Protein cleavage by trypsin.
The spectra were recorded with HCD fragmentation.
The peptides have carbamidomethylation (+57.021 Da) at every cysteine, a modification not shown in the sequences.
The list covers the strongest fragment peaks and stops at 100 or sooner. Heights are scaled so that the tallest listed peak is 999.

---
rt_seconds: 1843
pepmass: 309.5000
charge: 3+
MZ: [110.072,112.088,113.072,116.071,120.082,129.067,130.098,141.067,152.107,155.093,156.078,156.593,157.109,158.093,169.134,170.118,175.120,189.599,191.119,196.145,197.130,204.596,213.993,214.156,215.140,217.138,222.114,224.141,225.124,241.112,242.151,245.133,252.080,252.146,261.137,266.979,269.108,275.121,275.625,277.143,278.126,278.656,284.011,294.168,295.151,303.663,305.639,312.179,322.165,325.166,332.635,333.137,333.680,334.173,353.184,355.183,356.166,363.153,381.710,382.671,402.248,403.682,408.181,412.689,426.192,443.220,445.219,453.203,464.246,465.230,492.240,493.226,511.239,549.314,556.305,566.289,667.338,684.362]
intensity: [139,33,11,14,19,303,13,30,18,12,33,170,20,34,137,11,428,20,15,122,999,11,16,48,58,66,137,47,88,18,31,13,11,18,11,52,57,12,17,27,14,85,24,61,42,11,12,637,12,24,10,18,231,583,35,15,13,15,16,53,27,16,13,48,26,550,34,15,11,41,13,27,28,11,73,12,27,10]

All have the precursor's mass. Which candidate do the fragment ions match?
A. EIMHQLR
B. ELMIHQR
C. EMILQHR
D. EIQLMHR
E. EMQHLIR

D, namely EIQLMHR. b and y ions that find a matching peak: 3 for A, 2 for B, 3 for C, 8 for D and 1 for E.

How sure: highly likely
Matched peaks: 312.18 [y2]; 334.17 [y5-NH3^2]; 443.22 [y3]; 175.12 [y1]; 156.59 [y2^2]; 110.07 [immonium H]; 222.11 [y3^2]; 225.12 [b2-H2O]; 278.66 [y4^2]; 556.31 [y4]; 217.14 [int. LM-CO]; 294.17 [y2-H2O]; 215.14 [a2]; 269.11 [int. MH]; 214.16 [int. IQ-CO]; 295.15 [y2-NH3]; 353.18 [b3-H2O]; 158.09 [y1-NH3]; 112.09 [immonium R-NH3]; 242.15 [int. IQ]; 667.34 [y5-NH3]; 426.19 [y3-NH3]; 157.11 [y1-H2O]; 241.11 [int. MH-CO]; 245.13 [int. LM]; 684.36 [y5]